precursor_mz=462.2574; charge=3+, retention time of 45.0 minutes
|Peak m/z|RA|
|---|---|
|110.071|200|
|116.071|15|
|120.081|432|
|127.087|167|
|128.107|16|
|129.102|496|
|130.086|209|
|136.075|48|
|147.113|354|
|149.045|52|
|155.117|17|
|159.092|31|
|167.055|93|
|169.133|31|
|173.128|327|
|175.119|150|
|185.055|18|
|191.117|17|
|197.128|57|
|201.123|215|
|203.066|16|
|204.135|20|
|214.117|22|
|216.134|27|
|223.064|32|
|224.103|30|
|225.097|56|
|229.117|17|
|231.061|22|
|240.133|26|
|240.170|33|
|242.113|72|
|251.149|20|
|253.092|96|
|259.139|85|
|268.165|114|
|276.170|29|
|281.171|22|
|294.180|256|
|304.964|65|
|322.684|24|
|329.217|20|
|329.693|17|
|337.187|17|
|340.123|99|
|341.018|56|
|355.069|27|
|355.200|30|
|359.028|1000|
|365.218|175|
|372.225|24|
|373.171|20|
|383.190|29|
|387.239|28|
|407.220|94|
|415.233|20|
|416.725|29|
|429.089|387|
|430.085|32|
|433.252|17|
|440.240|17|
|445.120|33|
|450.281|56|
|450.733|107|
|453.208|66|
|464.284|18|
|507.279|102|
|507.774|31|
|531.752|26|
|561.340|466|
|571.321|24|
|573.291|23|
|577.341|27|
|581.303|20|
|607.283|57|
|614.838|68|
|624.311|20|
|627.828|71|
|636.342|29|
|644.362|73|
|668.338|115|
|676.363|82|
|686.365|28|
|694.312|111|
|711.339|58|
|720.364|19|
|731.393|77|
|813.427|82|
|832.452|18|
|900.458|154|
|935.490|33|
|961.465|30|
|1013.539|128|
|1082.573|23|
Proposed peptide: ISK(carb)LSHDPVAFK (confidence 0.80); else (carb)-ISKLSHDPVAFK (confidence 0.05)
Positional isomers that this scan does not fully resolve.
Neutral mass: 1383.750 Da
Peaks accounted for under the best match:
ion	m/z
immonium H	110.071
immonium F	120.081
y1-H2O	129.102
y1-NH3	130.086
y1	147.113
internal-PV-CO	169.133
a2	173.128
internal-PV	197.128
b2	201.123
internal-SH	225.097
internal-HD	253.092
internal-SK(carb)	259.139
internal-PVA	268.165
y2-H2O	276.170
y5²⁺	281.171
y2	294.180
internal-SHD	340.123
b6²⁺	355.200
y3	365.218
b3	372.225
internal-DPVA	383.190
y7²⁺	407.220
internal-PVAF	415.233
y8²⁺	450.733
internal-LSHD	453.208
y4	464.284
y9²⁺	507.279
y5	561.340
y11-NH3²⁺	627.828
y11²⁺	636.342
y6	676.363
y7	813.427
y8	900.458
y9	1013.539

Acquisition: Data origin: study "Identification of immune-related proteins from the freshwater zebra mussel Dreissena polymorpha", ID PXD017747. The specimen is from Dreissena polymorpha. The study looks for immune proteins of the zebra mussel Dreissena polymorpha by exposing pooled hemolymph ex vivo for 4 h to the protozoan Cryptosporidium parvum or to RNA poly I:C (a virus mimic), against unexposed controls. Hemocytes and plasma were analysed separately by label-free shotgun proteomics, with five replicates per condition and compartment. Proteins were cut into peptides with trypsin. Data were collected on Q Exactive HF.